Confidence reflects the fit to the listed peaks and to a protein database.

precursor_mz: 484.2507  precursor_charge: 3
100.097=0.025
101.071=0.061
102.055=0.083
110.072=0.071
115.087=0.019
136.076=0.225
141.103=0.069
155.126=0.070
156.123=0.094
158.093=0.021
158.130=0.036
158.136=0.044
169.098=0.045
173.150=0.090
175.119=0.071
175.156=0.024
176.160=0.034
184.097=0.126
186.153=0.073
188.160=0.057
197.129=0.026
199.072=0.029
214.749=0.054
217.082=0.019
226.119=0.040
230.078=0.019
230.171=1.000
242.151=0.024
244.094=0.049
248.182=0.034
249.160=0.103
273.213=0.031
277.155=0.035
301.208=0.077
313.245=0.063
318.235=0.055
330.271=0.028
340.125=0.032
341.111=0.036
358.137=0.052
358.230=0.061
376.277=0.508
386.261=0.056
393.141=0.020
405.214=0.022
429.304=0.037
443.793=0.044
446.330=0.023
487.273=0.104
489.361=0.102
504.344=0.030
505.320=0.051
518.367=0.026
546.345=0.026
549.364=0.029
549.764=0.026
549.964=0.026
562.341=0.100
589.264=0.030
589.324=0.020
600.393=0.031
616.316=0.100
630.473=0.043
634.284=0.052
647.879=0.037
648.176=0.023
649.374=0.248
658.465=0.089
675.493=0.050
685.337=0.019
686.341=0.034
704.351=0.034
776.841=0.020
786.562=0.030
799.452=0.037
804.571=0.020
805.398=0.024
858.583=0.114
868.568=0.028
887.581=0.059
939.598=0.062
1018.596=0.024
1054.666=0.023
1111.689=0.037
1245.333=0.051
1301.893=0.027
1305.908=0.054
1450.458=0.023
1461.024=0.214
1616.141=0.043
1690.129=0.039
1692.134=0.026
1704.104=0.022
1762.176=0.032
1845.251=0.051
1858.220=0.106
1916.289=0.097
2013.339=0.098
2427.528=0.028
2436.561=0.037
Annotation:
* 101.071 = Imm-Q
* 102.055 = Imm-E
* 136.076 = Imm-Y
* 230.171 = intact tag
* 249.160 = a2
* 277.155 = b2
* 358.137 = QDN internal
* 376.277 = y1
* 405.214 = b3
* 505.320 = y2
* 562.341 = y3
* 634.284 = b5
* 649.374 = y4
* 799.452 = y6-H2O
Proposed peptide: YLQDNPASGEK[TMT6plex]
Probability: 0.99
Competing matches: nothing close
Chemical formula: C60[13C]4H100N15[15N]O22 | Monoisotopic mass: 1449.7303 Da | Matched intensity: 39% | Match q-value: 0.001 | Protein match: Lanosterol 14-alpha demethylase (CYP51A1, Q16850) | Residues: 432-442 | Organism: Homo sapiens | Neutral mass: 1449.730 Da

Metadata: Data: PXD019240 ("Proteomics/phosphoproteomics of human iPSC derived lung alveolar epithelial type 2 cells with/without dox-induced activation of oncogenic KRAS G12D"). Sample from Homo sapiens. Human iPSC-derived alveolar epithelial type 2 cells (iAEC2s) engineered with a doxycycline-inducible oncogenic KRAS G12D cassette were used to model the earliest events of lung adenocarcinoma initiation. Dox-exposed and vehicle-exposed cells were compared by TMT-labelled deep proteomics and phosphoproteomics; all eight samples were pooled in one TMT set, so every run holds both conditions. Sample details: strain: iPSC line with NKX2-1 GFP and SFTPC tdTomato reporters; material: iPSC-derived alveolar epithelial type 2 cells; genotype: doxycycline-inducible KRAS G12D in AAVS1; extract: whole proteome; tmt mix: doxycycline vs vehicle. Enzyme: trypsin. Instrument used: Q Exactive HF-X. Multiply charged fragments may be listed at their singly charged m/z, since the data were charge-deconvoluted.